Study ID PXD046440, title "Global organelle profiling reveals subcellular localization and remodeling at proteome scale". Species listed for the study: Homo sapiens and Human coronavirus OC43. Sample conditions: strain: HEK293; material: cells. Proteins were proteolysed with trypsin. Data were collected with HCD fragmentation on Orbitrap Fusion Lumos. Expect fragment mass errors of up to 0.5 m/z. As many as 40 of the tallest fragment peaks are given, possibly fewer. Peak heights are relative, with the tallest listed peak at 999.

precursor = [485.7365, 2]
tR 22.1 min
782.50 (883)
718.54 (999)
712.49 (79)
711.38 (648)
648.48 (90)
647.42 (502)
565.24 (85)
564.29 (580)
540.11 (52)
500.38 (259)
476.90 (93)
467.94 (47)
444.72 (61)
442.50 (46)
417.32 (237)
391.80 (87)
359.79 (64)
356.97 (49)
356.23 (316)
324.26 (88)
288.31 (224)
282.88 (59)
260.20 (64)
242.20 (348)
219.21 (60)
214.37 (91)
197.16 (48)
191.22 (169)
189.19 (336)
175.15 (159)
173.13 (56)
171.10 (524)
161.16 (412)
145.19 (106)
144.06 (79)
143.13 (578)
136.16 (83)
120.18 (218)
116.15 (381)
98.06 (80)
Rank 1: STC(+57.02)NTFLK (0.80)
Precursor neutral mass: 969.458 Da
Peak annotations:
  120.18 Imm-F
  161.16 a2
  171.10 b2-H2O
  189.19 b2
  242.20 y2-H2O
  260.20 y2
  391.80 y6^2+
  442.50 y7^2+
  476.90 precursor-H2O^2+
  564.29 b5
  565.24 b5 13C
  711.38 b6
  712.49 b6 13C
  782.50 y6